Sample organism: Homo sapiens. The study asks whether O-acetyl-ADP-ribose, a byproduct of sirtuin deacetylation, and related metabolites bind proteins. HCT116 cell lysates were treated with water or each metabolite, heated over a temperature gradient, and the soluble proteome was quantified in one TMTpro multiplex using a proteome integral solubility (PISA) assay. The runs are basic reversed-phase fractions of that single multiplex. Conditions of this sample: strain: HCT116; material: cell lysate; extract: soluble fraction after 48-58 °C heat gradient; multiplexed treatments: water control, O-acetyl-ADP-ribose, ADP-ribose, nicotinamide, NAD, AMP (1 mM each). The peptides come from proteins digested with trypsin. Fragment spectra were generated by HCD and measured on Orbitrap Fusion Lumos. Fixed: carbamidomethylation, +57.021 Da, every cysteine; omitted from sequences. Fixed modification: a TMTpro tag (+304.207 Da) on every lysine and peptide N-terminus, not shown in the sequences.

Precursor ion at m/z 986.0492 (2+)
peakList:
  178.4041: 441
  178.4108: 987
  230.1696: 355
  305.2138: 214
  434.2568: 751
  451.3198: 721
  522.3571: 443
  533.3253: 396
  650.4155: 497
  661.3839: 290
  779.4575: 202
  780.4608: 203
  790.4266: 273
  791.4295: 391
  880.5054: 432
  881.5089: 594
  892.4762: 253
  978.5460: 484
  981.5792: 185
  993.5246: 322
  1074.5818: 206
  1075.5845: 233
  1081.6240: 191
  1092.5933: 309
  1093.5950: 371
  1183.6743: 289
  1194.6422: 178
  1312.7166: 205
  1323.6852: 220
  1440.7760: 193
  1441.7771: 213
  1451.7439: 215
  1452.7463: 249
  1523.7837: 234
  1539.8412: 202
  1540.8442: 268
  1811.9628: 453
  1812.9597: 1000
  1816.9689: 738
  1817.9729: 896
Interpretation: EVQETTVTEGAAK (0.99)
PTMs: only the fixed ones | Elemental formula: C72[13C]14H145N17[15N]4O30 | Calculated mass: 1970.0817 Da | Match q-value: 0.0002 | Protein match: tRNA (guanine(26)-N(2))-dimethyltransferase (TRMT1, Q9NXH9) | Position in protein: 51-63 | Taxon: Homo sapiens
Assigned peaks: 451.3198 = y1 +K, 522.3571 = y2 +A, 650.4155 = y4 +GA, 779.4575 = y5 +E, 880.5054 = y6 +T, 434.2568 = b1 +E, 533.3253 = b2 +V, 661.3839 = b3 +Q, 790.4266 = b4 +E, 305.2138 = tag ion, 780.4608 = y5 13C